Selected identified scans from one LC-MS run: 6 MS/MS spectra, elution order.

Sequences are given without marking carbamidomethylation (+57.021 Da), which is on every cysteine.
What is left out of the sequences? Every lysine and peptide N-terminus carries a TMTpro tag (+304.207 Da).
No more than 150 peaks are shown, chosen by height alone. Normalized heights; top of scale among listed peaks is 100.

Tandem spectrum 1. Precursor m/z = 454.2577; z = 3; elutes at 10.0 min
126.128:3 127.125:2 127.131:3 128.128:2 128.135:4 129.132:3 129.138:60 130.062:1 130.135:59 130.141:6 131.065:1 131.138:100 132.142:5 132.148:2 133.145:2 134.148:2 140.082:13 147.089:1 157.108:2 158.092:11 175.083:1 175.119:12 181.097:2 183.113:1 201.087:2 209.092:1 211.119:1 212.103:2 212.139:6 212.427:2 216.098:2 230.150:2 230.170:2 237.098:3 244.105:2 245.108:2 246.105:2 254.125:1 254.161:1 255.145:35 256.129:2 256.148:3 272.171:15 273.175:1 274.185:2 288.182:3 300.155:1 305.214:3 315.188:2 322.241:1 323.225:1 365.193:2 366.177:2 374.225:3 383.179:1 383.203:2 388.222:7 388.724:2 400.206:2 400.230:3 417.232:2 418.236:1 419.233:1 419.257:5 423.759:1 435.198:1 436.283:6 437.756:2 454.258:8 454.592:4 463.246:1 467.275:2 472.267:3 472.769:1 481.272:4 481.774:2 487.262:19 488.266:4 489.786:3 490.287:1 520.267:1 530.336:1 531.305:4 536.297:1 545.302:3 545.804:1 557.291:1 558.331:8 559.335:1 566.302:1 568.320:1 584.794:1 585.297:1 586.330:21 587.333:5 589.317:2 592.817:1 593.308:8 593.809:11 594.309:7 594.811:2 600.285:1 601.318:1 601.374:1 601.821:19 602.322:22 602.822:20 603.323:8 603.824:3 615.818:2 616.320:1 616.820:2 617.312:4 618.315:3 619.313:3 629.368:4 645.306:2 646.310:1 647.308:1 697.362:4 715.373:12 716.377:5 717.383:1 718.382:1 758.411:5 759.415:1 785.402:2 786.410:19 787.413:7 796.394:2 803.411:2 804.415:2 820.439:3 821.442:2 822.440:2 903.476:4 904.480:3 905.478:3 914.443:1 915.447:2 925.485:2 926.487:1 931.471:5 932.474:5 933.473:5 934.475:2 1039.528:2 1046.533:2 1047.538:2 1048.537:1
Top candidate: NRAEVSQPR
Est. probability: 99%
Annotated peaks: reporter at 126.128; reporter at 127.125; reporter at 127.131; reporter at 128.128; reporter at 128.135; reporter at 129.132; reporter at 129.138; reporter at 130.135; reporter at 130.141; reporter at 131.138; reporter at 132.142; reporter at 132.148; reporter at 133.145; reporter at 134.148; y1-H2O at 157.108; y1-NH3 at 158.092; y1 at 175.119; int AE at 201.087; int SQ at 216.098; y2-H2O at 254.161; y2-NH3 at 255.145; y2-NH3+i at 256.148; y2 at 272.171; y2+i at 273.175; b2(2+) at 288.182; int AEV at 300.155; whole tag at 305.214; b3-NH3(2+) at 315.188; y3-NH3 at 383.203; b4(2+) at 388.222; b4(2+)+i at 388.724; y3 at 400.230; b1 at 419.257; b5(2+) at 437.756; precursor(3+) at 454.258; precursor(3+)+i at 454.592; y8-NH3(2+) at 463.246; b6-H2O(2+) at 472.267; b6-H2O(2+)+i at 472.769; b6(2+) at 481.272; b6(2+)+i at 481.774; y4 at 487.262; y4+i at 488.266; b7-H2O(2+) at 536.297; b7(2+) at 545.302; b7(2+)+i at 545.804; b2-NH3 at 558.331; b2-NH3+i at 559.335; y5-H2O at 568.320; y5 at 586.330; y5+i at 587.333; b3-NH3 at 629.368; y6-H2O at 697.362; y6 at 715.373; y6+i at 716.377; y6+2i at 717.383; y6+3i at 718.382; b4-NH3 at 758.411; b4-NH3+i at 759.415; y7 at 786.410; y7+i at 787.413; y8-NH3 at 925.485; y8-NH3+i at 926.487

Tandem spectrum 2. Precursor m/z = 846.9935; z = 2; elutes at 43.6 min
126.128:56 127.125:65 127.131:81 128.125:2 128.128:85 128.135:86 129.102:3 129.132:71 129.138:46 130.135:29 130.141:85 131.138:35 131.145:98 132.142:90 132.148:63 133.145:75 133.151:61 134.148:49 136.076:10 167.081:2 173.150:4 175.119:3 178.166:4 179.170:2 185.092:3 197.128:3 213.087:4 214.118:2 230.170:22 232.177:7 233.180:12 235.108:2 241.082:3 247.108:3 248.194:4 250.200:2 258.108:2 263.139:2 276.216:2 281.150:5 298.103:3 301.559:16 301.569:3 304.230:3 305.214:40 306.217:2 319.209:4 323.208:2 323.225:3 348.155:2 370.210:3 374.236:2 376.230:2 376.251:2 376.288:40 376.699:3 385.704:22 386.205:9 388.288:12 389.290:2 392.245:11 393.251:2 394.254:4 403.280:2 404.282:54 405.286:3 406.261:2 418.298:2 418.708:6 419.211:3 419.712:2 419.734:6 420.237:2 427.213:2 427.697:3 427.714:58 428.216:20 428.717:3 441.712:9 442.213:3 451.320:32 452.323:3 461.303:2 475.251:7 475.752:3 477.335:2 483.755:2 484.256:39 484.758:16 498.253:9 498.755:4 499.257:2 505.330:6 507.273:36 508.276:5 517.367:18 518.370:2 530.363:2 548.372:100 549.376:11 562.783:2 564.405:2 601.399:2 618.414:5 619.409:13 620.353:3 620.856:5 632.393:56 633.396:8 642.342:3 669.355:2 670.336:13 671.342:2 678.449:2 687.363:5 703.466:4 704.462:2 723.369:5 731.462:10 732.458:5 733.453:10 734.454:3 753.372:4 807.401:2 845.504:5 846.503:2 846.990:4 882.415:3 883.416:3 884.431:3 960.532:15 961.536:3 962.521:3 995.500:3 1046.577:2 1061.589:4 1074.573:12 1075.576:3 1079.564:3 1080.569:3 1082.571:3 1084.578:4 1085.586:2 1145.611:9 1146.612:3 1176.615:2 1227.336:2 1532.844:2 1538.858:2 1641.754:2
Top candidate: VLDVNDNAPK
Est. probability: 99%
Annotated peaks: reporter at 126.128; reporter at 127.125; reporter at 127.131; reporter at 128.125; reporter at 128.128; reporter at 128.135; reporter at 129.132; reporter at 129.138; reporter at 130.135; reporter at 130.141; reporter at 131.138; reporter at 131.145; reporter at 132.142; reporter at 132.148; reporter at 133.145; reporter at 133.151; reporter at 134.148; int VN at 214.118; whole tag at 305.214; whole tag+i at 306.217; a1 at 376.288; b1 at 404.282; b1+i at 405.286; y1 at 451.320; y1+i at 452.323; b2 at 517.367; b2+i at 518.370; y2-H2O at 530.363; y2 at 548.372; y2+i at 549.376; y3-H2O at 601.399; y3 at 619.409; b3 at 632.393; b3+i at 633.396; a4 at 703.466; b4 at 731.462; y4 at 733.453; y4+i at 734.454; precursor(2+) at 846.990; b6 at 960.532; b6+i at 961.536; y6 at 962.521; a7 at 1046.577; y7 at 1061.589; b7 at 1074.573; b7+i at 1075.576; b8 at 1145.611; b8+i at 1146.612; y8 at 1176.615

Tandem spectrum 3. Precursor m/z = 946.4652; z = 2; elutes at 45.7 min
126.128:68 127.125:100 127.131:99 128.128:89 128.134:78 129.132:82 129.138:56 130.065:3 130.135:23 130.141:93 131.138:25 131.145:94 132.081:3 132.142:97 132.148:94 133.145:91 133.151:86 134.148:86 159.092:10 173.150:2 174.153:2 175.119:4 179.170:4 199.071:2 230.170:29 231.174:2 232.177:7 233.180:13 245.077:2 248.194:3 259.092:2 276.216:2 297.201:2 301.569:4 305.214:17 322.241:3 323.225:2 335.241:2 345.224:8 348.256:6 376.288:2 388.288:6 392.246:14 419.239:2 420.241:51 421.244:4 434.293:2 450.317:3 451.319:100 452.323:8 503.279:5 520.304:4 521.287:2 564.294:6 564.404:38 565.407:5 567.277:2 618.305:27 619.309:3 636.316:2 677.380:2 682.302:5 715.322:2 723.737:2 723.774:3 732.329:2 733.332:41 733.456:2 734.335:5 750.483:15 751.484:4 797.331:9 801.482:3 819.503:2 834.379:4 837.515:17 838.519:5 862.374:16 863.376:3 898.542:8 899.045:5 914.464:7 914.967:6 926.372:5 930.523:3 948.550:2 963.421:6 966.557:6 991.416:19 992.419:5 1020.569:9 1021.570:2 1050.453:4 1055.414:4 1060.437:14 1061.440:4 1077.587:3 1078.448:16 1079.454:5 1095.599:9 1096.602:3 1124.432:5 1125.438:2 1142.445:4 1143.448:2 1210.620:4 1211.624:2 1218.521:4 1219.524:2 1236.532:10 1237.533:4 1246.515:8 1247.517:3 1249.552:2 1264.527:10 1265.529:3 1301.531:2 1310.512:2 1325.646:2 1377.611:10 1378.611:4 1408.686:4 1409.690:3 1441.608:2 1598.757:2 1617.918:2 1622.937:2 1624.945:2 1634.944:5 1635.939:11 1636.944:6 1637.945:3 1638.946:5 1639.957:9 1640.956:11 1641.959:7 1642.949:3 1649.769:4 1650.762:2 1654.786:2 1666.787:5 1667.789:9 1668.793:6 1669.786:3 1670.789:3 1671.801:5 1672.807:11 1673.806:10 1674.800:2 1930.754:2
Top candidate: DM(ox)DDEESWIK
Est. probability: 99%
Annotated peaks: reporter at 126.128; reporter at 127.125; reporter at 127.131; reporter at 128.128; reporter at 128.134; reporter at 129.132; reporter at 129.138; reporter at 130.135; reporter at 130.141; reporter at 131.138; reporter at 131.145; reporter at 132.142; reporter at 132.148; reporter at 133.145; reporter at 133.151; reporter at 134.148; imm. W at 159.092; whole tag at 305.214; a1 at 392.246; b1 at 420.241; b1+i at 421.244; y1-NH3 at 434.293; y1 at 451.319; y1+i at 452.323; b2-CH4SO at 503.279; y2 at 564.404; y2+i at 565.407; b2 at 567.277; b3-CH4SO at 618.305; b3-CH4SO+i at 619.309; b3 at 682.302; b4-CH4SO at 733.332; y3-NH3 at 733.456; b4-CH4SO+i at 734.335; y3 at 750.483; y3+i at 751.484; b4 at 797.331; y4-H2O at 819.503; y4 at 837.515; y4+i at 838.519; b5-CH4SO at 862.374; b5-CH4SO+i at 863.376; precursor-CH4SO(2+) at 914.464; precursor-CH4SO(2+)+i at 914.967; b5 at 926.372; y5-H2O at 948.550; y5 at 966.557; b6-CH4SO at 991.416; b6-CH4SO+i at 992.419; b6 at 1055.414; y6-H2O at 1077.587; b7-CH4SO at 1078.448; b7-CH4SO+i at 1079.454; y6 at 1095.599; y6+i at 1096.602; b7-H2O at 1124.432; b7-H2O+i at 1125.438; b7 at 1142.445; b7+i at 1143.448; y7 at 1210.620; y7+i at 1211.624; b8-CH4SO at 1264.527; b8-CH4SO+i at 1265.529; b8-H2O at 1310.512; y8 at 1325.646; b9-CH4SO at 1377.611; b9-CH4SO+i at 1378.611; y9-CH4SO at 1408.686; y9-CH4SO+i at 1409.690; b9 at 1441.608

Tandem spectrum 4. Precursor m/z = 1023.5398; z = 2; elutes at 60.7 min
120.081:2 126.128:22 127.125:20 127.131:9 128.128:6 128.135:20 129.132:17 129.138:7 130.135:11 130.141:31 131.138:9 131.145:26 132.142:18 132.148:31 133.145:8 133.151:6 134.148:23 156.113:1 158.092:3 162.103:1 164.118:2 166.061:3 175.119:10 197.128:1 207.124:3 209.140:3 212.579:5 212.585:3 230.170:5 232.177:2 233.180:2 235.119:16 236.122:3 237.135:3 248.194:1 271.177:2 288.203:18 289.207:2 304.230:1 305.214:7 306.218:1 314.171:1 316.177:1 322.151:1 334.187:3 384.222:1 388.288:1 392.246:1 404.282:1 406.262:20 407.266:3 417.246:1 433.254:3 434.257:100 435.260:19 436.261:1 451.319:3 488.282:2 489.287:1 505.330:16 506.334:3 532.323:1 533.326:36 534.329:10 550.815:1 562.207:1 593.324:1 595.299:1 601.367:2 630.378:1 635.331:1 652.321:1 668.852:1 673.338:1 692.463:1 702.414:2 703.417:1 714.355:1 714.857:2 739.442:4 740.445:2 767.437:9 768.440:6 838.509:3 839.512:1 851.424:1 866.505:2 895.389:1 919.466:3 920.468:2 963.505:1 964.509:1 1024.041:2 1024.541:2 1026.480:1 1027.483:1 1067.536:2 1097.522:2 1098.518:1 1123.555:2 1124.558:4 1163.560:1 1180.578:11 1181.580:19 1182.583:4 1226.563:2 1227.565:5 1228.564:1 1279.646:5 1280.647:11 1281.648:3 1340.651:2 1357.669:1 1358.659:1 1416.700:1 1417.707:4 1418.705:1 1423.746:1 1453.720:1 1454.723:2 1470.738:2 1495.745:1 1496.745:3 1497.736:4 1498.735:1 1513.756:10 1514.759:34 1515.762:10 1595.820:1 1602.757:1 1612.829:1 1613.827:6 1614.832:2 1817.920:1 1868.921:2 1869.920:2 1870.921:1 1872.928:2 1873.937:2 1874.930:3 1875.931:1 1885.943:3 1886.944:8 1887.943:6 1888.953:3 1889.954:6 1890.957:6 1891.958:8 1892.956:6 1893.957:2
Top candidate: EVPHVGGFGCTLAELR
Est. probability: 99%
Annotated peaks: imm. F at 120.081; reporter at 126.128; reporter at 127.125; reporter at 127.131; reporter at 128.128; reporter at 128.135; reporter at 129.132; reporter at 129.138; reporter at 130.135; reporter at 130.141; reporter at 131.138; reporter at 131.145; reporter at 132.142; reporter at 132.148; reporter at 133.145; reporter at 133.151; reporter at 134.148; y1-NH3 at 158.092; y1 at 175.119; int VP at 197.128; int PH-CO at 207.124; int HV-CO at 209.140; int PH at 235.119; int PH+i at 236.122; int HV at 237.135; y2-NH3 at 271.177; y2 at 288.203; y2+i at 289.207; whole tag at 305.214; whole tag+i at 306.218; int LAE at 314.171; int VPH at 334.187; a1 at 406.262; a1+i at 407.266; y3 at 417.246; int VPHV at 433.254; b1 at 434.257; b1+i at 435.260; b1+2i at 436.261; y4 at 488.282; y4+i at 489.287; a2 at 505.330; a2+i at 506.334; b2 at 533.326; b2+i at 534.329; int PHVGGF at 595.299; y5 at 601.367; b3 at 630.378; y6 at 702.414; y6+i at 703.417; b11-H2O(2+) at 714.355; a4 at 739.442; a4+i at 740.445; b4 at 767.437; b4+i at 768.440; a5 at 838.509; a5+i at 839.512; b5 at 866.505; y8 at 919.466; y8+i at 920.468; y10 at 1123.555; y11-NH3 at 1163.560; y11 at 1180.578; y12 at 1279.646; y13 at 1416.700; y14-H2O at 1495.745; y14 at 1513.756; y15 at 1612.829

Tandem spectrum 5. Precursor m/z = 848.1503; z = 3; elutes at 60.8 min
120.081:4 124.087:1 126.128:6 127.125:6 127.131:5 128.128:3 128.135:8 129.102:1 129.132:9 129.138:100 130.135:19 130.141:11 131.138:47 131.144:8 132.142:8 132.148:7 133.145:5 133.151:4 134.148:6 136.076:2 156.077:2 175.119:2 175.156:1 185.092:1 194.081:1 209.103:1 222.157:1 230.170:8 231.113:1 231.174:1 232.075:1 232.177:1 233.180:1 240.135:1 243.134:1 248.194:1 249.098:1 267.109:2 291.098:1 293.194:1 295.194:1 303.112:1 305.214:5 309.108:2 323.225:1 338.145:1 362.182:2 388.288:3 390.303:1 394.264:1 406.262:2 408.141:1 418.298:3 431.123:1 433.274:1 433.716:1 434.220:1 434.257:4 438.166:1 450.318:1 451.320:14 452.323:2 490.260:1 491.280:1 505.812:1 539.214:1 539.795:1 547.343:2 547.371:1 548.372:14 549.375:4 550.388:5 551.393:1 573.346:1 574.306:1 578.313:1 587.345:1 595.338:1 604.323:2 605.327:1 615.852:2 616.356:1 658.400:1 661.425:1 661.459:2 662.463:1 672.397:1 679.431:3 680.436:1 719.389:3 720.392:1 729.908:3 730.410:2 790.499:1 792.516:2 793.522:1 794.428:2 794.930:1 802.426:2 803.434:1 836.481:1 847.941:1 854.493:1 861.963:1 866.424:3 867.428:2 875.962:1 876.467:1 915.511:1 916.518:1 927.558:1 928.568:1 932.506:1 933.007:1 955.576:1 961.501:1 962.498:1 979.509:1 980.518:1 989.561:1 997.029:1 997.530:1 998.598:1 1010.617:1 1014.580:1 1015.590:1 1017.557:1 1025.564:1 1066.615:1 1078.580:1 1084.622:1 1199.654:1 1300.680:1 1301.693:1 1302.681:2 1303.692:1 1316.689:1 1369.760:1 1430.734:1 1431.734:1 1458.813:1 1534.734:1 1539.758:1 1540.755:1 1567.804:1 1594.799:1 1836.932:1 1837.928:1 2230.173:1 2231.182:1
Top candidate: EGSKYGIDEYLEVK
Est. probability: 90%
Annotated peaks: reporter at 126.128; reporter at 127.125; reporter at 127.131; reporter at 128.128; reporter at 128.135; reporter at 129.132; reporter at 129.138; reporter at 130.135; reporter at 130.141; reporter at 131.138; reporter at 131.144; reporter at 132.142; reporter at 132.148; reporter at 133.145; reporter at 133.151; reporter at 134.148; imm. Y at 136.076; whole tag at 305.214; a1 at 406.262; int DEY at 408.141; b1 at 434.257; y1 at 451.320; y1+i at 452.323; b2 at 491.280; b4(2+) at 505.812; y2 at 550.388; y2+i at 551.393; b3 at 578.313; b5(2+) at 587.345; b6(2+) at 615.852; b6(2+)+i at 616.356; y3-H2O at 661.425; b7(2+) at 672.397; y3 at 679.431; y3+i at 680.436; b8(2+) at 729.908; b8(2+)+i at 730.410; y4 at 792.516; y4+i at 793.522; b9(2+) at 794.428; b9(2+)+i at 794.930; b10(2+) at 875.962; b10(2+)+i at 876.467; b11(2+) at 932.506; b11(2+)+i at 933.007; y5 at 955.576; b12(2+) at 997.029; b12(2+)+i at 997.530; b4 at 1010.617; y6-H2O at 1066.615; y6 at 1084.622; y7 at 1199.654; y9 at 1369.760; b8 at 1458.813
Another precursor seems to contribute: IEGDM(ox)IVCAAYAHELPK/3 at m/z 847.78, with b2 at 547.343; y2 at 548.372; y3 at 661.459; b4 at 719.389; y4 at 790.499; b5 at 866.424; y5 at 927.558; b6 at 979.509; y6 at 998.598; b7 at 1078.580

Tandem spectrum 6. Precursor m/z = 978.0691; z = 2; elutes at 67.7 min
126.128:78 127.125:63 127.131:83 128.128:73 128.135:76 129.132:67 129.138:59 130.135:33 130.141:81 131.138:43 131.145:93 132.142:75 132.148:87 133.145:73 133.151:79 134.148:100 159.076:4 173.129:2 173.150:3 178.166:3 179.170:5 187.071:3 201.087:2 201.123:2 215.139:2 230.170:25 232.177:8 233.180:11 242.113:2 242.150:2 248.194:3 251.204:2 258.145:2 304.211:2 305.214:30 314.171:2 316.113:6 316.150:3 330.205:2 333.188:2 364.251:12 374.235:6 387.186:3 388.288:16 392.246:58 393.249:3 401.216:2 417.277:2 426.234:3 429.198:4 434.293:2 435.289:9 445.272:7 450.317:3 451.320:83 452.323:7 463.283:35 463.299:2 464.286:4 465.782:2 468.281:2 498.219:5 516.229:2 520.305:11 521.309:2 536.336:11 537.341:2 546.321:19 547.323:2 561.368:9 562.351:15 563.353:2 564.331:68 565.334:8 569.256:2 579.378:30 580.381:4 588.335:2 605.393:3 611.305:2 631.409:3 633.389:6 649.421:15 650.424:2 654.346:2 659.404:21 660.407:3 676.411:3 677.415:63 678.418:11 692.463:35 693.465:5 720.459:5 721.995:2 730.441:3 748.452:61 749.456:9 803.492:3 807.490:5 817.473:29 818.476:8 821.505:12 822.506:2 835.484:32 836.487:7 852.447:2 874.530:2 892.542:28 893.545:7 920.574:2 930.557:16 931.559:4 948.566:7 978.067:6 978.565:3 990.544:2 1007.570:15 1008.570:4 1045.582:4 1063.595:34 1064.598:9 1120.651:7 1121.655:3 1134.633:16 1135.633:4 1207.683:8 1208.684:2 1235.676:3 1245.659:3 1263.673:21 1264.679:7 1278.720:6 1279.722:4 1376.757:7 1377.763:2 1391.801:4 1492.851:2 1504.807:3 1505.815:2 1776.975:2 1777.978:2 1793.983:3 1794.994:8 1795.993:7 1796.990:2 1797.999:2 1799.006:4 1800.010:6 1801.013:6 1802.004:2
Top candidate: SATLASIDAELQK
Est. probability: 99%
Annotated peaks: reporter at 126.128; reporter at 127.125; reporter at 127.131; reporter at 128.128; reporter at 128.135; reporter at 129.132; reporter at 129.138; reporter at 130.135; reporter at 130.141; reporter at 131.138; reporter at 131.145; reporter at 132.142; reporter at 132.148; reporter at 133.145; reporter at 133.151; reporter at 134.148; int AS at 159.076; int SI-CO at 173.129; int DA at 187.071; int AE at 201.087; int SI at 201.123; int TL at 215.139; int LQ at 242.150; whole tag at 305.214; int AEL at 314.171; int DAE at 316.113; int SID at 316.150; a1 at 364.251; int ASID at 387.186; b1 at 392.246; b1+i at 393.249; int IDAE at 429.198; y1-NH3 at 434.293; a2 at 435.289; b2-H2O at 445.272; y1 at 451.320; y1+i at 452.323; b2 at 463.283; b2+i at 464.286; a3 at 536.336; a3+i at 537.341; b3-H2O at 546.321; b3-H2O+i at 547.323; y2-H2O at 561.368; y2-NH3 at 562.351; y2-NH3+i at 563.353; b3 at 564.331; b3+i at 565.334; y2 at 579.378; y2+i at 580.381; a4 at 649.421; a4+i at 650.424; b4-H2O at 659.404; b4-H2O+i at 660.407; b4 at 677.415; b4+i at 678.418; y3 at 692.463; y3+i at 693.465; a5 at 720.459; b5-H2O at 730.441; b5 at 748.452; b5+i at 749.456; y4-H2O at 803.492; a6 at 807.490; b6-H2O at 817.473; b6-H2O+i at 818.476; y4 at 821.505; y4+i at 822.506; b6 at 835.484; b6+i at 836.487; y5-H2O at 874.530; y5 at 892.542; y5+i at 893.545; a7 at 920.574; b7-H2O at 930.557; b7-H2O+i at 931.559; b7 at 948.566; precursor(2+) at 978.067; precursor(2+)+i at 978.565; y6-NH3 at 990.544; y6 at 1007.570; y6+i at 1008.570; b8-H2O at 1045.582; b8 at 1063.595; b8+i at 1064.598; y7 at 1120.651; y7+i at 1121.655; b9 at 1134.633; b9+i at 1135.633; y8 at 1207.683; y8+i at 1208.684; a10 at 1235.676; b10-H2O at 1245.659; b10 at 1263.673; b10+i at 1264.679; y9 at 1278.720; y9+i at 1279.722; b11 at 1376.757; b11+i at 1377.763; y10 at 1391.801; y11 at 1492.851; b12 at 1504.807; b12+i at 1505.815

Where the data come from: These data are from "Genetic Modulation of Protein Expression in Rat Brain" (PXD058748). The sample under study is from Rattus norvegicus. The sample: material: whole brain. Protease for the digest: trypsin. Which instrument and fragmentation? Orbitrap Fusion and HCD.